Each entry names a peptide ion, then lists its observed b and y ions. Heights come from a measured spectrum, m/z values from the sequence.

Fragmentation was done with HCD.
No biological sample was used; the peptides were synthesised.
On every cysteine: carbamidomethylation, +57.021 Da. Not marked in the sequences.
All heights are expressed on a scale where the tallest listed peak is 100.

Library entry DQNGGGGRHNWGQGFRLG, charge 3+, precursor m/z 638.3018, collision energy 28
189.123	1 (y2)
244.093	29 (b2)
358.136	4 (b3)
415.157	2 (b4)
440.194	4 (b9(2+))
497.216	9 (b10(2+))
549.314	6 (y5)
586.291	5 (y10(2+))
590.256	3 (b11(2+))
677.373	5 (y6)
682.796	2 (b13(2+))
692.853	4 (y12(2+))
721.363	9 (y13(2+))
734.394	16 (y7)
749.874	20 (y14(2+))
778.385	57 (y15(2+))
835.406	100 (y16(2+))
879.382	2 (b9)
920.474	5 (y8)

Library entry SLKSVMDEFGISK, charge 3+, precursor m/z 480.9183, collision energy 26
147.113	18 (y1)
201.123	40 (b2)
234.145	46 (y2)
276.163	21 (y5(2+))
347.229	12 (y3)
381.197	10 (b7(2+))
404.250	92 (y4)
416.250	9 (b4)
463.718	11 (y8(2+))
515.319	60 (b5)
551.319	100 (y5)
620.816	36 (y11(2+))
646.359	8 (b6)
680.361	34 (y6)
761.386	31 (b7)
795.388	93 (y7)
890.429	30 (b8)
926.429	13 (y8)

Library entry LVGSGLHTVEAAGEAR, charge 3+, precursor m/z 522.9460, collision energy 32
175.119	5 (y1)
213.160	26 (b2)
246.156	21 (y2)
270.181	2 (b3)
375.199	1 (y3)
432.220	8 (y4)
452.230	15 (y9(2+))
503.257	8 (y5)
520.760	27 (y10(2+))
574.294	12 (y6)
577.302	2 (y11(2+))
605.812	5 (y12(2+))
649.328	6 (y13(2+))
677.839	100 (y14(2+))
703.337	18 (y7)
727.373	24 (y15(2+))
802.405	14 (y8)
903.453	23 (y9)
1040.512	9 (y10)